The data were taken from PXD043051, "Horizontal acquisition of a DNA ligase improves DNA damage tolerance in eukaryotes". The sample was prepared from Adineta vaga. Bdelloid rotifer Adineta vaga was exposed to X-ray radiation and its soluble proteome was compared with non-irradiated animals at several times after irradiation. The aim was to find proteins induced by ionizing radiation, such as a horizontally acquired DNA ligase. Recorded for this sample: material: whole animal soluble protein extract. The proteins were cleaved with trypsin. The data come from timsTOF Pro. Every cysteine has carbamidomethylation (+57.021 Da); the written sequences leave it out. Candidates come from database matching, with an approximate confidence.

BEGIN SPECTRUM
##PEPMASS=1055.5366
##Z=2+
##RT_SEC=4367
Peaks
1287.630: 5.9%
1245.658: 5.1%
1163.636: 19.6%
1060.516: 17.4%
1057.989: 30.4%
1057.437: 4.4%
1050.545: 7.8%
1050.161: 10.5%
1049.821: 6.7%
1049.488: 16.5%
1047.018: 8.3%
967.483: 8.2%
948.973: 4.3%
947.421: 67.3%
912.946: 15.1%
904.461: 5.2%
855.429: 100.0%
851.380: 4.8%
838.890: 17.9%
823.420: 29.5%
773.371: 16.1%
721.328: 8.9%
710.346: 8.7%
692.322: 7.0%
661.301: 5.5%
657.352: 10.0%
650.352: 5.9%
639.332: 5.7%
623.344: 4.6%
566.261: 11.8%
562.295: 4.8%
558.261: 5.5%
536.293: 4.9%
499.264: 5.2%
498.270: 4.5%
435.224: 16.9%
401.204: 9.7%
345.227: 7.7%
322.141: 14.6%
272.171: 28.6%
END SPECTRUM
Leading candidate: ITADPPDINILPEYGNDPR (secure, 99%)
Formula: C93H144N24O32; Monoisotopic mass: 2109.0378 Da; Share of listed intensity explained: 60%; Bond coverage: 9 of 18; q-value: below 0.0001; Measured neutral mass: 2109.059 Da
Peak annotations:
y15²⁺	855.429
y8	947.421
b8	823.420
y2	272.171
b11	1163.636
y9	1060.516
y16²⁺	912.946
b4	401.204
y6	721.328
b7	710.346
prec-NH3²⁺	1047.018
b10	1050.545
b7-H2O	692.322
int PPDINI	650.352
y11	1287.630
y5	558.261